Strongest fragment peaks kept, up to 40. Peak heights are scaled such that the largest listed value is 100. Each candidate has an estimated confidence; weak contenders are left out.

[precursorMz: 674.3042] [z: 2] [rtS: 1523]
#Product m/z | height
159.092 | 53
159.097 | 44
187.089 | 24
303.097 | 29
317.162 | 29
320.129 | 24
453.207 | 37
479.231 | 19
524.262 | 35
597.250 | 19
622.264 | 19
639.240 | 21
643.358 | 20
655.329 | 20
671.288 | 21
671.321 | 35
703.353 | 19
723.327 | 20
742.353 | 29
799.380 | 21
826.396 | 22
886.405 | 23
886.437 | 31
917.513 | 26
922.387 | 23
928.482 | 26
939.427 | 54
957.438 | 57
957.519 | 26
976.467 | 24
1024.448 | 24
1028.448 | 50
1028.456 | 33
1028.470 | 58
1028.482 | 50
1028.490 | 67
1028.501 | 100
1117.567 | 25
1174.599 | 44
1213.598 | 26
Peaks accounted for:
320.129: y2+
453.207: b4+
671.321: b6+
742.353: b7+
799.380: b8+
886.405: b9+
957.438: b10+
479.231: b10++
1028.482: b11+
939.427: b10-H2O+
159.092: immonium W
Interpretation: SDLHAFAGSAAWD
ID confidence: 99%
Mods: none
Elemental formula: C60H82N16O20
Theoretical neutral mass: 1346.5891 Da
Mass error: +3.5 ppm
Backbone bonds with an ion: 7 of 12

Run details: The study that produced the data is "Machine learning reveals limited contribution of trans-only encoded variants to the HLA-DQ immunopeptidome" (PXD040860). Organism: Homo sapiens. Digestion protocol: none (no protease). Mass spectrometer used: TripleTOF 5600.